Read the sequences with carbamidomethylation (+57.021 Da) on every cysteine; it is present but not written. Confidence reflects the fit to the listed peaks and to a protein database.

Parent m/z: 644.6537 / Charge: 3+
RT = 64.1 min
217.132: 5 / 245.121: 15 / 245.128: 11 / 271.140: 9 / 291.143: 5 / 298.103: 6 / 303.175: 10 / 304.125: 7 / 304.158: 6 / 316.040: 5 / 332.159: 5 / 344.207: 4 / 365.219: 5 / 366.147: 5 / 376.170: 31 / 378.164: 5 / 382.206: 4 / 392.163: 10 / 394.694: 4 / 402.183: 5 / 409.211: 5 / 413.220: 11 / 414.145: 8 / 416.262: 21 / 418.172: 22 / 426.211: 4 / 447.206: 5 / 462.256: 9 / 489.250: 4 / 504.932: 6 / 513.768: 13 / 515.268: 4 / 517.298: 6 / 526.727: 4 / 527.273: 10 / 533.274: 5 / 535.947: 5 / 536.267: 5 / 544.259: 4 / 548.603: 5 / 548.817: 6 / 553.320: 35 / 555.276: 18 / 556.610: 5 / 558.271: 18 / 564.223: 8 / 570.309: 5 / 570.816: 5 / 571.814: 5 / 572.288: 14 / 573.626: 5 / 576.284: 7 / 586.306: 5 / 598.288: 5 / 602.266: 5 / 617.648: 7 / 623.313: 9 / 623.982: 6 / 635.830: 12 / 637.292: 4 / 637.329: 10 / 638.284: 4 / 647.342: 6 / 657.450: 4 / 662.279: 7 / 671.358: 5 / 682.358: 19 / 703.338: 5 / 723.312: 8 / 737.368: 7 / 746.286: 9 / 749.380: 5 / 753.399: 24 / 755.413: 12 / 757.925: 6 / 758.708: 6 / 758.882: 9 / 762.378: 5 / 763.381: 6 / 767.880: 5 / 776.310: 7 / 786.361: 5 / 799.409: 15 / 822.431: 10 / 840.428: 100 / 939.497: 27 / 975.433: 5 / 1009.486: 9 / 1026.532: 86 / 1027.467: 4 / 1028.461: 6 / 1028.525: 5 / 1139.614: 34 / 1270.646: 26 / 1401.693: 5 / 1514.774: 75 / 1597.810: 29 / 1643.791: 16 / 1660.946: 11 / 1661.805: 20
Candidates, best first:
1. NGVM(+15.99)PFMLSVSAEHLQR [almost certain, 99%]
Mods: oxidation on M4 | From protein: NLR family pyrin domain containing 8 (NLRP8, E1BL33) | Protein positions: 40-56
Peak labels:
int(PF-CO): 217.13
int(PF): 245.13
b3: 271.14
y2: 303.18
int(PFM): 376.17
int(M(+15.99)PF): 392.16
y3: 416.26
b4: 418.17
int(PFML): 489.25
y9^2+: 513.77
y4: 553.32
y10^2+: 570.31
y10^2+ M+1: 570.82
int(PFMLS): 576.28
y11^2+: 635.83
y5: 682.36
y13-NH3^2+: 749.38
y6: 753.40
b7-NH3: 776.31
y7-H2O: 822.43
y7: 840.43
y8: 939.50
b9-H2O: 975.43
y9-NH3: 1009.49
y9: 1026.53
b10-CH4SO: 1028.53
y10: 1139.61
y11: 1270.65
y13: 1514.77
y14-CH4SO: 1597.81
y14-H2O: 1643.79
y14: 1661.81

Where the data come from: Taxon: Bos taurus. The study follows proteome changes across preimplantation development of bovine embryos produced in vivo in superovulated, inseminated donor cows. Pools of embryos at successive stages (8-12 cell, morula, compact morula, blastocyst in these runs) were compared by label-free spectral counting, with pairwise comparisons between consecutive stages. Sample details: strain: Holstein (donor dams); material: pooled embryos; setting: developed in vivo; time: 8-12 cell stage. Protein cleavage by trypsin. The instrument was timsTOF Pro.